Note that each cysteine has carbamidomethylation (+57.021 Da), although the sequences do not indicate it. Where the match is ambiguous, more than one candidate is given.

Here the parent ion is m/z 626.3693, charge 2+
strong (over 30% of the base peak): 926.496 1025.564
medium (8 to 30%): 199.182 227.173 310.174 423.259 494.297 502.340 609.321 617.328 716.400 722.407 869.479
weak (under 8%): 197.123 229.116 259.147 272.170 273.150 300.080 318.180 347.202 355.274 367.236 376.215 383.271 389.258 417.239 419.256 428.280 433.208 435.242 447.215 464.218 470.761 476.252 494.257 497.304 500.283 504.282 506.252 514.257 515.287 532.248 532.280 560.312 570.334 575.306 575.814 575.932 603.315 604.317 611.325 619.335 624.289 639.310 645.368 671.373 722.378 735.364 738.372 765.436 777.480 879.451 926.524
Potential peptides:
#1 LIVGFLDALYK (prob. 99%)
Elemental formula: C62H98N12O15
Bond coverage: 8 of 10
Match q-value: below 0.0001
Protein's organism: Saccharomyces cerevisiae
Precursor neutral mass: 1250.724 Da
Order not fixed by the main ion series: Y10-K11
Assignments: 310.174 (y(2)); 423.259 (y(3)); 494.297 (y(4)); 609.321 (y(5)); 722.407 (y(6)); 869.479 (y(7)); 435.242 (y(7)++); 926.496 (y(8)); 1025.564 (y(9)); 227.173 (b(2)); 504.282 (y(9)-H2O++); 199.182 (a(2)); 229.116 (internal LD); 318.180 (internal GFL); 433.208 (internal GFLD)

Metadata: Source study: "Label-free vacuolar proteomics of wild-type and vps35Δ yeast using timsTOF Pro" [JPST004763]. Taxon: Saccharomyces cerevisiae. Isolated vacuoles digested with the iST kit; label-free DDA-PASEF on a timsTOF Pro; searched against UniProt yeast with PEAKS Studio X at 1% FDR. Cleavage enzyme: trypsin. These spectra were measured on timsTOF Pro.